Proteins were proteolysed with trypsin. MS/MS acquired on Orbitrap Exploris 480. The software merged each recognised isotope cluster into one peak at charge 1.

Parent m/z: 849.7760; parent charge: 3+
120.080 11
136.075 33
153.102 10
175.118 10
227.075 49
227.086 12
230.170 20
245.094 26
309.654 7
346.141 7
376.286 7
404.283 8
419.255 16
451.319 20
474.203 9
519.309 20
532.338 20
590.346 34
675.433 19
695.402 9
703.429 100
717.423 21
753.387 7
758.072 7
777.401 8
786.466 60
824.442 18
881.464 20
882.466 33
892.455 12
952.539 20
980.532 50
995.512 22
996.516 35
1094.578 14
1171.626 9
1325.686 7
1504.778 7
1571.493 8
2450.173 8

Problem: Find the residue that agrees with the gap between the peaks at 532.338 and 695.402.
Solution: A difference of 163.064 is observed; it matches tyrosine (Y), residue mass 163.063.

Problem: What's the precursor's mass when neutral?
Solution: From (m/z − 1.00728) × 3 we get 2546.306 Da.

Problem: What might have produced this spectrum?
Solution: (+304.21)-NLYEGVPM(+15.99)TQVYDSAILASR (almost certain)

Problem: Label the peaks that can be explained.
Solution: 980.532 b6, 136.075 Imm-Y, 995.512 y9, 717.423 y7, 952.539 a6, 881.464 b5, 532.338 b2, 824.442 b4, 419.255 b1, 1094.578 y10, 175.118 y1, 695.402 b3, 474.203 int(PM(+15.99)TQ), 346.141 int(PM(+15.99)T)

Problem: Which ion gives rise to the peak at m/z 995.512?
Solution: m/z 995.512 is labelled y9, which refers to the last 9 residues (YDSAILASR), charge 1+.

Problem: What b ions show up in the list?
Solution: b1, b2, b3, b4, b5 and b6.

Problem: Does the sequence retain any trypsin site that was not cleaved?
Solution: None were missed.

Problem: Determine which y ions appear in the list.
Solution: y1, y7, y9 and y10.